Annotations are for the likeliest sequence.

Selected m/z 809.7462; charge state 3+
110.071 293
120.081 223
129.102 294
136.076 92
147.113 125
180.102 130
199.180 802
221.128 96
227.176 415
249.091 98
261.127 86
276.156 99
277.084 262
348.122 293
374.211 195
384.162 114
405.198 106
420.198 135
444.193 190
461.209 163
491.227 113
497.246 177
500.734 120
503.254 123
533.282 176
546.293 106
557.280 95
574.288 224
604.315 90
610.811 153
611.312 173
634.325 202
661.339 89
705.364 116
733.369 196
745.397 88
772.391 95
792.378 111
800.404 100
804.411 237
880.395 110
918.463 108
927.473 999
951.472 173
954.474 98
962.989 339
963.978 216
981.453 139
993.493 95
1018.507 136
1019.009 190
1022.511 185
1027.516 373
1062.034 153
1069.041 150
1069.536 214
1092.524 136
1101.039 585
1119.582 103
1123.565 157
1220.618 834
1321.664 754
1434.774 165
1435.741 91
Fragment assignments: y1 +K (147.113) | y2 +E (276.156) | y3 +E (405.198) | y6 +NTI (733.369) | y7 +A (804.411) | y8 +F (951.472) | y9 +A (1022.511) | y10 +T (1123.565) | y11 +P (1220.618) | y11++ (610.811) | y12 +T (1321.664) | y12++ (661.339) | y17++ (927.473) | y18++ +A (962.989) | y19++ +E (1027.516) | y20++ +M(ox) (1101.039) | b2 +LL (227.176) | b3 +M(ox) (374.211) | b4 +E (503.254) | b5 +A (574.288) | b9 (993.493) | b9++ (497.246) | b11++ +IT (604.315) | y1-H2O (129.102) | y17-H2O++ (918.463) | y18-NH3++ (954.474) | y19-H2O++ (1018.507) | y19-NH3++ (1019.009) | y20-NH3++ (1092.524) | a2 (199.180) | a5 (546.293) | internal M(ox)E-CO (249.091) | internal LM(ox) (261.127) | internal M(ox)E (277.084) | internal M(ox)EA (348.122) | internal PANH (420.198) | internal LM(ox)EA (461.209) | internal PANHI (533.282) | immonium H (110.071) | immonium F (120.081) | y11++ isotope (611.312)
Possible peptides:
* LLM(ox)EAPANHITPTAFANTIEEK (99%)
Elemental formula: C107H171N27O35S
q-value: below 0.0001
Observed mass: 2426.217 Da
Stretches of unproven order: P6-H9, N17-I19

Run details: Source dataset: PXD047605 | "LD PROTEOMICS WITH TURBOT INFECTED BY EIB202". The sample under study is from Scophthalmus maximus. Conditions of this sample: material: liver lipid droplets; time: 48 hours post-injection; treatment: PBS injection (control). Proteins were digested with trypsin. Instrument: Q Exactive HF (fragmentation by HCD).